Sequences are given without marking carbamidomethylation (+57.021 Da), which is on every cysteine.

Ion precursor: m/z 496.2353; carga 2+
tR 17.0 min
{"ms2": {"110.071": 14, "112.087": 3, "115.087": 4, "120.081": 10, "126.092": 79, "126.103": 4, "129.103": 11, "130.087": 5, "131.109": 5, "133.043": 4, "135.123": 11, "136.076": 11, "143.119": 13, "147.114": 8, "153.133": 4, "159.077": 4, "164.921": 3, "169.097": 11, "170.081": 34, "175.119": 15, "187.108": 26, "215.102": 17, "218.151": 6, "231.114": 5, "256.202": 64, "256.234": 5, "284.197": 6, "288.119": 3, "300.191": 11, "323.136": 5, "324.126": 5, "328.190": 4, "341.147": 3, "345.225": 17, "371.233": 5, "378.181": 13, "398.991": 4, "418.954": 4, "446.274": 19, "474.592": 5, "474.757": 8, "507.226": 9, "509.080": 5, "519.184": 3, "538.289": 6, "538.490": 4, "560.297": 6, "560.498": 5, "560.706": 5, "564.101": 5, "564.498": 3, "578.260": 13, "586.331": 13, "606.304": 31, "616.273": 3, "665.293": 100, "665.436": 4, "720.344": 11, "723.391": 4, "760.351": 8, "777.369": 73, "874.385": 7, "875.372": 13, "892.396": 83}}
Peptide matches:
#1 VDGNCTGLR	very high
Modified residues: only the fixed ones | Mass error: +0.8 ppm | Share of listed intensity explained: 35% | Bond coverage: 7 of 8 | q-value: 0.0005
Labelled peaks:
mz,ion
175.119,y1
345.225,y3
446.274,y4
606.304,y5
720.344,y6
777.369,y7
892.396,y8
215.102,b2
874.385,y8-18
875.372,y8-17
187.108,a2
112.087,Imm-R-17
133.043,Imm-C(cam)

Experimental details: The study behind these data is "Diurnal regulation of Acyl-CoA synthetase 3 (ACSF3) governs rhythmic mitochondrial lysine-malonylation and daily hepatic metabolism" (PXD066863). The biological material was derived from Mus musculus. Liver extracts in 8 M urea with inhibitors, mixed with heavy SILAC reference, reduced, alkylated, LysC/trypsin digested, HLB desalted; anti-malonyl-lysine immunoaffinity enrichment; nanoLC C18 90-min gradient on Orbitrap Exploris 480. Experimental condition: material: liver; genotype: Acsf3 knockdown (sh-Acsf3); time: 21 hour; extract: anti-malonyl-lysine antibody enrichment; spike-in: heavy SILAC liver reference mix. Cleavage enzyme: trypsin. Note that the data were acquired on Orbitrap Exploris 480 with HCD fragmentation.